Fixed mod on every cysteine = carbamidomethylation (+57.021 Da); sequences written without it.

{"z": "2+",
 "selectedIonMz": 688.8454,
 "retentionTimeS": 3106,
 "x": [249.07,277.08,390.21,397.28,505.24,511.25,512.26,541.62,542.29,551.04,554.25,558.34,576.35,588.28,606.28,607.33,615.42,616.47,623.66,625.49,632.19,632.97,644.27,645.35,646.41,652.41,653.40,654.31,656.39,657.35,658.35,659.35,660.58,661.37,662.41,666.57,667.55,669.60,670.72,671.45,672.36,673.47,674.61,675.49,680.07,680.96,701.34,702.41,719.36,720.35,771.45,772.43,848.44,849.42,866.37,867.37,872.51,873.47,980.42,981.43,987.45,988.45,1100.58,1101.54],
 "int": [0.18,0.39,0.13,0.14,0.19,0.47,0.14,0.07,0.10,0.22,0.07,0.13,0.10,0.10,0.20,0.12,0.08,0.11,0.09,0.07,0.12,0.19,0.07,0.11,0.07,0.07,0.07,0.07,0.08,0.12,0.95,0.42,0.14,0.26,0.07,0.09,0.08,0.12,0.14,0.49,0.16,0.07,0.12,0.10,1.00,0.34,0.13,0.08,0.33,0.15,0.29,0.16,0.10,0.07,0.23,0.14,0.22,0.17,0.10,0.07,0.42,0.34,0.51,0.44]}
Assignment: FEIDTLFNLQH (confidence 0.99)
PTMs: none | Formula: C64H93N15O19 | Error: -0.7 ppm | Matched intensity: 66% | Backbone bonds with an ion: 8 of 10 | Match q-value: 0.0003 | Peptide ends: one end was not made by the enzyme | Order taken from the database: L9-H11
Annotation: y3 at 397.28 | y4 at 511.25 | y5 at 658.35 | y6 at 771.45 | y7 at 872.51 | y8 at 987.45 | y9 at 1100.58 | y9^2+ at 551.04 | y10^2+ at 615.42 | b2 at 277.08 | b3 at 390.21 | b4 at 505.24 | b5 at 606.28 | b6 at 719.36 | b7 at 866.37 | b8 at 980.42 | b5-18 at 588.28 | b6-18 at 701.34 | b7-18 at 848.44 | a2 at 249.07 | precursor-18^2+ at 680.07 | y4 iso1 at 512.26 | y5 iso1 at 659.35 | b6 iso1 at 720.35 | y6 iso1 at 772.43 | b7 iso1 at 867.37 | b8 iso1 at 981.43 | y8 iso1 at 988.45 | y9 iso1 at 1101.54

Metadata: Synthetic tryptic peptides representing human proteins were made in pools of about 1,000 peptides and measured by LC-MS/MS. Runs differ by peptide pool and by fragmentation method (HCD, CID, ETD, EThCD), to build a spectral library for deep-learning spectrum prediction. The sample: run type: standard; material: synthetic tryptic peptide pool. The instrument was Orbitrap Fusion ETD, and the fragmentation method was CID. Fragment tolerance: 0.5 m/z. Origin: chemical peptide synthesis.